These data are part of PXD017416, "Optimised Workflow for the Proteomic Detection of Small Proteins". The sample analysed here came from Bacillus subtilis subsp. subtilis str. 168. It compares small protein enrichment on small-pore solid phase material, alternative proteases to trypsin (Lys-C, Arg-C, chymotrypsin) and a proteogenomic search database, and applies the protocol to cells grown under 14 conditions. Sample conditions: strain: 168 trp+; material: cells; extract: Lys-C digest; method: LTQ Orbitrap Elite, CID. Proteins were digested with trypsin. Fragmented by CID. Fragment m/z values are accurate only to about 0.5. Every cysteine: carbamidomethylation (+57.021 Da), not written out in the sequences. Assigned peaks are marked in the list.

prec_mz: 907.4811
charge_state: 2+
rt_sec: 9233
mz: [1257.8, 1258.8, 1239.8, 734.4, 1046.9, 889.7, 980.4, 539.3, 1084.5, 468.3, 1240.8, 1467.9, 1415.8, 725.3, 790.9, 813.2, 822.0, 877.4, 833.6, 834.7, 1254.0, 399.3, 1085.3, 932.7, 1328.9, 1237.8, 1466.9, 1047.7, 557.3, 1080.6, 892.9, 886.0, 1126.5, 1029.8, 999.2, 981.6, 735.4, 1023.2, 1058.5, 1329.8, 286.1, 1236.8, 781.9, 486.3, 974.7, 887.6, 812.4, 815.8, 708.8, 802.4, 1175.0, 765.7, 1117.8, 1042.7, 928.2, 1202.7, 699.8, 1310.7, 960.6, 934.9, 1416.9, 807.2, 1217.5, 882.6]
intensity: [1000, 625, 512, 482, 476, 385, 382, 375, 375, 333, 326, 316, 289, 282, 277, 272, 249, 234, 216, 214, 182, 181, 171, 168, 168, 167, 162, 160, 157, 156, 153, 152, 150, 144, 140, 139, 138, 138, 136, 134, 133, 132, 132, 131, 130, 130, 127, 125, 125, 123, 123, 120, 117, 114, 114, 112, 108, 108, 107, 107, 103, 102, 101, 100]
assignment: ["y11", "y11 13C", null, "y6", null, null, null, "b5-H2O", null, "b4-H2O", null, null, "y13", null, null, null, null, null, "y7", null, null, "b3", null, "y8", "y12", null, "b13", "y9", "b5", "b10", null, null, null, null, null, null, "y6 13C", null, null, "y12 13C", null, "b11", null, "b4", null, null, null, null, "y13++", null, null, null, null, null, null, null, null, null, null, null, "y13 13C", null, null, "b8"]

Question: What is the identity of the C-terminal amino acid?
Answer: E (glutamate).

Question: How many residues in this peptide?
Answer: The peptide has 16 residues.

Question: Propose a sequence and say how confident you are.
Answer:
  [Carbamyl]-ELLSAPLDVVRTELSE - high, 90%

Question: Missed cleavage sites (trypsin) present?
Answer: missed=1; after R11.

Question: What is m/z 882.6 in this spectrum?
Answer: Ion: b8. m/z: 882.6. Corresponds to the first 8 residues (ELLSAPLD), charge 1+.

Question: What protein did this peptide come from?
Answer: Putative monooxygenase YcnE (ycnE, P94425), residues 80 to 95.

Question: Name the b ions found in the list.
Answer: b3, b4, b5, b8, b10, b11 and b13.